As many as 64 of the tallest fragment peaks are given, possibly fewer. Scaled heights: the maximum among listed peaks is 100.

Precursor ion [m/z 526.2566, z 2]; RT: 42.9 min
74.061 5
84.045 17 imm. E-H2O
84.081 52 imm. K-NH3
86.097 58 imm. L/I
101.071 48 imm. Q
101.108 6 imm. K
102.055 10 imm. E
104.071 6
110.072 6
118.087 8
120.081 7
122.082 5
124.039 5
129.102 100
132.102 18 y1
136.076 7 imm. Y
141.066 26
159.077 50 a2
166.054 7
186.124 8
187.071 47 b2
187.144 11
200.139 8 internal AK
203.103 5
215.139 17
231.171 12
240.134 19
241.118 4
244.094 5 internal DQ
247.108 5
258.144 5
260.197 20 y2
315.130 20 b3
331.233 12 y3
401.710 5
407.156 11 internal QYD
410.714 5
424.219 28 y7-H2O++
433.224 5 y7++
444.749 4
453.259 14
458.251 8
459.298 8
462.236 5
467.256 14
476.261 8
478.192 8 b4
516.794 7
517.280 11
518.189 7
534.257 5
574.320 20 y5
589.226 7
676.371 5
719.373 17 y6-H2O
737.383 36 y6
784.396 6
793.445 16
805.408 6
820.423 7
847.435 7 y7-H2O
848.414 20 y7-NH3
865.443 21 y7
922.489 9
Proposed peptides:
  GEQYDQAKL (secure, 99%)
Modified residues: none; Calculated mass: 1050.4982 Da; Precursor mass error: +0.4 ppm; Backbone bonds with an ion: 6 of 8; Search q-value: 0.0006; From protein: CCR4-NOT transcription complex subunit 1 (CNOT1, A5YKK6); Residues: 549-557; Precursor neutral mass: 1050.499 Da; Residues the ladder does not order: G1-E2, D5-Q6
Probably mixed in: KEFEGKTLV (2+, m/z 525.80): y1 118.087, y2 231.171, b2 258.144, b4 534.257, y7 793.445, b7 820.423, y8 922.489

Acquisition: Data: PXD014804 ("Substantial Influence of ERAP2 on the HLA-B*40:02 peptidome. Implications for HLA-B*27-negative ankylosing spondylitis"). Sample organism: Homo sapiens. Measurement was carried out with no protease digestion. Acquisition: HCD on Q Exactive.